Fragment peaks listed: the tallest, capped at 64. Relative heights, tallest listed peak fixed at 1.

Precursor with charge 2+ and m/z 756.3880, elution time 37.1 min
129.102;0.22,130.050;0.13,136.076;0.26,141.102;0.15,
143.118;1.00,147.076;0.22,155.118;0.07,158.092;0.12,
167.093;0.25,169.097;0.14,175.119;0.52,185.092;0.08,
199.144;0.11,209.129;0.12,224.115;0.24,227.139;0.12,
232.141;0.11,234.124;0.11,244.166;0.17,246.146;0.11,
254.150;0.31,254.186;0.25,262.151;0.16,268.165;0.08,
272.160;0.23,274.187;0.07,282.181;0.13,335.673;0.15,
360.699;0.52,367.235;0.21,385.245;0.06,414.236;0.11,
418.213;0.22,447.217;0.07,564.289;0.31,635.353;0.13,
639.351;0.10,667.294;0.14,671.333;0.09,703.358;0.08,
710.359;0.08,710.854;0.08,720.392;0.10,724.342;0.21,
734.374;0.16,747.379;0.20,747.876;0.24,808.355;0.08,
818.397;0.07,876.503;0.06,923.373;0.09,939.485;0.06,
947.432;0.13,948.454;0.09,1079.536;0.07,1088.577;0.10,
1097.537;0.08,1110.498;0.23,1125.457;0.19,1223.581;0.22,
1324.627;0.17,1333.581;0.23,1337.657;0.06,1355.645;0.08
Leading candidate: [+57.0215]-ITLYEDRGFQGR (confidence 0.90)
Chemical formula: C66H102N20O21
Mass error: +5.7 ppm
Bonds covered: 8 of 11
Taxon: Homo sapiens
Measured neutral mass: 1510.761 Da
Stretches of unproven order: Y4-E5, G8-Q10
Assigned peaks:
a1	143.12
y1	175.12
y6^2	360.70
b2-18	254.15
y5	564.29
immonium Y	136.08
precursor-17^2	747.88
b2	272.16
y9-17	1110.50
y7^2	418.21
y10-17	1223.58
b3-18	367.24
precursor-18^2	747.38
y11-17	1324.63
a2	244.17
y8-17	947.43
y1-17	158.09
y2	232.14
y6	720.39
y11^2	671.33
y6-17	703.36
y7-17	818.40
b11	1337.66
b3	385.25

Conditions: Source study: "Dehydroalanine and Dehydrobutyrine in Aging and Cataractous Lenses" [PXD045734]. The sample comes from Homo sapiens. Proteins were digested with trypsin. Instrument and fragmentation method: Q Exactive, HCD.